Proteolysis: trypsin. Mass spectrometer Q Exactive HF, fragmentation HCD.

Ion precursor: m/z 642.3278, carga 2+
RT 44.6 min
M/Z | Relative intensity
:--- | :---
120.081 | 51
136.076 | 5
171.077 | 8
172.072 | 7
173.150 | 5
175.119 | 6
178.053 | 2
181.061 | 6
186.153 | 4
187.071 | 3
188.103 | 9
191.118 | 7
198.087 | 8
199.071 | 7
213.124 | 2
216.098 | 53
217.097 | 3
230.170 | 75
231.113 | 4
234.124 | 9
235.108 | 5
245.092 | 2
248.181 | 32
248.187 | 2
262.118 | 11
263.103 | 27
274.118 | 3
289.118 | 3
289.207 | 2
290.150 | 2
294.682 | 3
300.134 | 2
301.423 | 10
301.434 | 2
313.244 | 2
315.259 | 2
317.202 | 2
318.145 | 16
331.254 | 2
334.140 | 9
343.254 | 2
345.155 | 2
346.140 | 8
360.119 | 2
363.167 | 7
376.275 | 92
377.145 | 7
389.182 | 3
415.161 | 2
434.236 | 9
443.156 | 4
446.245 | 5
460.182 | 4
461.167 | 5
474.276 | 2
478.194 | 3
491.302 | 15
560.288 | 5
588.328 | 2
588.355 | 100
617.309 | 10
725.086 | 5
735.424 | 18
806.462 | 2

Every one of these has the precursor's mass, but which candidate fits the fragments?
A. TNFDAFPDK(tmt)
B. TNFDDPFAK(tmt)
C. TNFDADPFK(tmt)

Choice A (TNFDAFPDK(tmt)).

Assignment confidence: 0.99
Explained peaks:
ion	m/z
Imm-F	120.081
DA internal	187.071
a2	188.103
b2-H2O	198.087
b2-NH3	199.071
b2	216.098
cleaved tag	230.170
NF-CO internal	234.124
FD-CO internal	235.108
NF internal	262.118
FD internal	263.103
FDA internal	334.140
b3-H2O	345.155
b3-NH3	346.140
b3	363.167
y1	376.275
NFD internal	377.145
b4-H2O	460.182
b4-NH3	461.167
y2-NH3	474.276
b4	478.194
y2	491.302
y3	588.355
y4	735.424
y5	806.462